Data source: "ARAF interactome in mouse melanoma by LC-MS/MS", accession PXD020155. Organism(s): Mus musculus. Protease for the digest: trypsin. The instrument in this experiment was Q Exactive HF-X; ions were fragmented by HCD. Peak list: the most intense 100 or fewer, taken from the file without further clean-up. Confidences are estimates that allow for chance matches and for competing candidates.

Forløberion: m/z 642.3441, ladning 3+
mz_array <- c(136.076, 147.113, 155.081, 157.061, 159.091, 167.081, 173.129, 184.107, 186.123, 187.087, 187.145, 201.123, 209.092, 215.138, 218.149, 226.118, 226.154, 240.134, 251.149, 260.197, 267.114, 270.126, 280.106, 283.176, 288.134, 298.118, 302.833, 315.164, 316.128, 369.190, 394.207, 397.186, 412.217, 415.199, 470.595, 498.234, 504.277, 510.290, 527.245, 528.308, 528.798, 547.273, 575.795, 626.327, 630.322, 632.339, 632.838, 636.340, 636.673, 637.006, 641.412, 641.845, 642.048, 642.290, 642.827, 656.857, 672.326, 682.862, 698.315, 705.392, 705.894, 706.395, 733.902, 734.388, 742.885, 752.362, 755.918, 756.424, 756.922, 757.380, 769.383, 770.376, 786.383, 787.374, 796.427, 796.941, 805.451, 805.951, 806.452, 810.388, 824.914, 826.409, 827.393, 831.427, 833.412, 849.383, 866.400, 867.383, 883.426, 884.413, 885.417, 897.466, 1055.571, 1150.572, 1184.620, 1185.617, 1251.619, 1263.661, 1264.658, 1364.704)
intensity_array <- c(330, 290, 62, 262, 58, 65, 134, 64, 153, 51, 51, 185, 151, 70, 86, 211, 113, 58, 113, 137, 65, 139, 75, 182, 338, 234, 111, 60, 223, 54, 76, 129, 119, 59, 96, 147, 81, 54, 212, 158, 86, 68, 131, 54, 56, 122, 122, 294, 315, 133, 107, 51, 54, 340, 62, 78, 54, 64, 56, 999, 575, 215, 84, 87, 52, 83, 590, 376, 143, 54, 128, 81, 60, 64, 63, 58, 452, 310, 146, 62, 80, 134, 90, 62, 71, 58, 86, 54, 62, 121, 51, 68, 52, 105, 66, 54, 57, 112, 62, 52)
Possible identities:
- EWVTPKEFREISYLK: confident
Elemental formula: C91H137N21O25; Calculated monoisotopic mass: 1924.0094 Da; Backbone bonds with an ion: 9 of 14; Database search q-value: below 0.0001; Protein match: Poly [ADP-ribose] polymerase 1 (Parp1, P11103); Protein positions: 332-346; Precursor neutral mass: 1924.010 Da
Explained peaks:
mz,ion
147.113,y1 +K
260.197,y2 +L
510.290,y4 +SY
1055.571,y8
1184.620,y9 +E
656.857,y10²⁺ +K
705.392,y11²⁺ +P
755.918,y12²⁺ +T
504.277,y12³⁺
805.451,y13²⁺ +V
316.128,b2 +EW
415.199,b3 +V
833.412,b13²⁺
796.427,y13-H2O²⁺
796.941,y13-NH3²⁺
298.118,b2-H2O
397.186,b3-H2O
498.234,b4-H2O
742.885,b12-H2O²⁺
824.914,b13-NH3²⁺
288.134,a2
636.340,parent-H2O³⁺
173.129,internal VT-CO
201.123,internal VT
226.154,internal PK
136.076,Y immonium
159.091,W immonium
636.673,parent-H2O³⁺ iso1
637.006,parent-H2O³⁺ iso2
705.894,y11²⁺ iso1
706.395,y11²⁺ iso2
756.424,y12²⁺ iso1
756.922,y12²⁺ iso2
805.951,y13²⁺ iso1
806.452,y13²⁺ iso2
1185.617,y9 iso1